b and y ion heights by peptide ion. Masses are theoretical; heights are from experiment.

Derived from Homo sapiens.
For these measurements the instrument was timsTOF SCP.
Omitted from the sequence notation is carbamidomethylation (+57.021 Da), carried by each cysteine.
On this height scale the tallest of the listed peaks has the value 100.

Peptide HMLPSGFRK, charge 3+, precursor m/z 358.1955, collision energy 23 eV
269.107  42 <b2>
346.198  24 <y6++>
382.191  61 <b3>
450.282  20 <y3>
463.737  23 <b8++>
507.304  26 <y4>
594.336  100 <y5>
623.297  7 <b6>
691.389  26 <y6>
804.473  2 <y7>

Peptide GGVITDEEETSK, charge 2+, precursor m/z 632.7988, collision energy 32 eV
234.145  80 <y2>
327.203  40 <b4>
428.250  79 <b5>
464.235  59 <y4>
543.277  62 <b6>
722.320  62 <y6>
801.362  48 <b8>
837.347  70 <y7>
938.395  100 <y8>
1051.479  40 <y9>

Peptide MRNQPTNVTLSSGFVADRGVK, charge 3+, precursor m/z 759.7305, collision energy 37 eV
402.192  41 <b3>
421.701  100 <b7++>
446.256  79 <y8++>
459.304  51 <y4>
471.235  95 <b8++>
518.283  42 <y10++>
521.759  82 <b9++>
530.250  46 <b4>
561.799  73 <y11++>
574.331  30 <y5>
621.817  63 <b11++>
627.303  17 <b5>
645.368  65 <y6>
665.333  59 <b12++>
693.843  64 <b13++>
728.351  75 <b6>
744.436  31 <y7>
767.378  81 <b14++>
842.394  6 <b7>
891.505  33 <y8>
938.500  58 <y18++>
941.462  35 <b8>
948.526  45 <y9>
995.521  34 <y19++>
1035.558  18 <y10>
1042.510  51 <b9>
1122.590  38 <y11>
1155.594  55 <b10>
1235.674  24 <y12>

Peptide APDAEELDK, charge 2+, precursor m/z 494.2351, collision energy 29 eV
262.140  27 <y2>
284.124  39 <b3>
355.161  37 <b4>
375.224  17 <y3>
504.266  23 <y4>
613.246  23 <b6>
633.309  19 <y5>
704.346  42 <y6>
726.330  31 <b7>
819.373  100 <y7>
841.357  22 <b8>
916.426  17 <y8>